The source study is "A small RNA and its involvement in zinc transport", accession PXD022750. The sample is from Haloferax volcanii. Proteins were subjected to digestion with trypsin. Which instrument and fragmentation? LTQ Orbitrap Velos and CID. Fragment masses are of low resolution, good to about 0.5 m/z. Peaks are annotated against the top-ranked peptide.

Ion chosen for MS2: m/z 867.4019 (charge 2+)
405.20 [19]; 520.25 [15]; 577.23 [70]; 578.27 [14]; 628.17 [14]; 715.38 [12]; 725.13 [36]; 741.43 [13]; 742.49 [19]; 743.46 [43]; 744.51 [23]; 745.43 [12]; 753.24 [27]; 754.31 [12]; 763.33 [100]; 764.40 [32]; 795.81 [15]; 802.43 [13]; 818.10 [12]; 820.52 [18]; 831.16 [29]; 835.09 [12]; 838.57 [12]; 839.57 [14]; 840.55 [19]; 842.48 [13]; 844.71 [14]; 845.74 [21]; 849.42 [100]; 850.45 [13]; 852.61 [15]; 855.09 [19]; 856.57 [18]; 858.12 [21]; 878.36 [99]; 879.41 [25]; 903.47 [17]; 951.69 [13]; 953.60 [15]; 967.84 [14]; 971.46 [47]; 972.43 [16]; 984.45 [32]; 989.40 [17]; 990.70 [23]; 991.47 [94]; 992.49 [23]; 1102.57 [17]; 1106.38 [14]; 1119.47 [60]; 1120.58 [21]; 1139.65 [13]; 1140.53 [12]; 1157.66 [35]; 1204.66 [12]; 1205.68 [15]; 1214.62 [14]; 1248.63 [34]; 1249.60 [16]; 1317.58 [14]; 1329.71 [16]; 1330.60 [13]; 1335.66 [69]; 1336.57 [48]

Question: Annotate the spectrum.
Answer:
* 405.20 = y_3
* 520.25 = y_4
* 577.23 = y_5
* 763.33 = y_6
* 878.36 = y_7
* 991.47 = y_8
* 1119.47 = y_9
* 1248.63 = y_10
* 1335.66 = y_11
* 725.13 = y_12^2
* 743.46 = b_7
* 856.57 = b_8
* 971.46 = b_9
* 1157.66 = b_10
* 1214.62 = b_11
* 1329.71 = b_12
* 1317.58 = y_11-H2O
* 715.38 = a_7
* 578.27 = y_5 iso1
* 744.51 = b_7 iso1
* 764.40 = y_6 iso1
* 879.41 = y_7 iso1
* 972.43 = b_9 iso1
* 992.49 = y_8 iso1
* 1120.58 = y_9 iso1
* 1249.60 = y_10 iso1
* 1330.60 = b_12 iso1
* 1336.57 = y_11 iso1

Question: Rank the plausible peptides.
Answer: {"LDGLSEQLDWGDTER": "near certain"}

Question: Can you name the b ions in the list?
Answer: b7, b8, b9, b10, b11 and b12.